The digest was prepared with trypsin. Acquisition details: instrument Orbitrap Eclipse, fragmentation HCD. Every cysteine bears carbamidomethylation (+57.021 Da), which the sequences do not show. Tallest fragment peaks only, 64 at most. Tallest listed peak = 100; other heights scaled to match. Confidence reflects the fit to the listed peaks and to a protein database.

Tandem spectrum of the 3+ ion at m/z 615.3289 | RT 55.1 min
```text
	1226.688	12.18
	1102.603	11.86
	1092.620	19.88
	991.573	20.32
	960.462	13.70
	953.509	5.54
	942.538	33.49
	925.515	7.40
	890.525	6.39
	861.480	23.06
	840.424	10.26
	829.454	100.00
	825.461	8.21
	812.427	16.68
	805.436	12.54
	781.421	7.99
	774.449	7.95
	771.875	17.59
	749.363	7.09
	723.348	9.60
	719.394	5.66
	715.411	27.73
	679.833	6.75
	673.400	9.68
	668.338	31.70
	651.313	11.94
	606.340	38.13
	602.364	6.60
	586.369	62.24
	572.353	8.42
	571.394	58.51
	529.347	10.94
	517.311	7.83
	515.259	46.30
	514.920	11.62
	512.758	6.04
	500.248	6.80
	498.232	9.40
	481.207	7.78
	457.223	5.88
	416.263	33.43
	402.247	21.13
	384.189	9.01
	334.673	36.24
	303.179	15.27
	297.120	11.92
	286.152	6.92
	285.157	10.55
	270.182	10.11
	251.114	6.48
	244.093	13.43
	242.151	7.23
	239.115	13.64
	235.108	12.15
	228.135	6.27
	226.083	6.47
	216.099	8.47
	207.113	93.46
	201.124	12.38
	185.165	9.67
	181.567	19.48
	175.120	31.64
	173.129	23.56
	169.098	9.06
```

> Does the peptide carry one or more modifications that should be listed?
Yes. Mods: acetylation on K8.

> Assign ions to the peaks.
y7+	829.454
a2+	207.113
y5+	586.369
y8+	942.538
y3+	416.263
internal PASQNK[Acetyl]	668.338
y1+	175.120
y6+	715.411
y7-NH3+	812.427
y2+	303.179
internal NE	244.093
y14++	805.436
y10+	1226.688
b2+	235.108
y4+	529.347
internal NK[Acetyl]	285.157
internal PASQN	498.232
internal PA	169.098
internal PASQ	384.189
internal SQ	216.099
y8-NH3+	925.515
internal LQ	242.151
y2-NH3+	286.152
internal SQNK[Acetyl]	500.248
internal NE-H2O	226.083
internal IN	228.135

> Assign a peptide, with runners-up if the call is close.
1) SFPASQNK[Acetyl]INEGILQR	99%

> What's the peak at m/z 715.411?
m/z: 715.411 | Ion: y6+ | Description: the last 6 residues (EGILQR), charge 1+

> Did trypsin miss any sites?
None.

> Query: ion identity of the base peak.
m/z 829.454 is identified as y7+, representing the last 7 residues (NEGILQR), charge 1+.

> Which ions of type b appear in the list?
b2.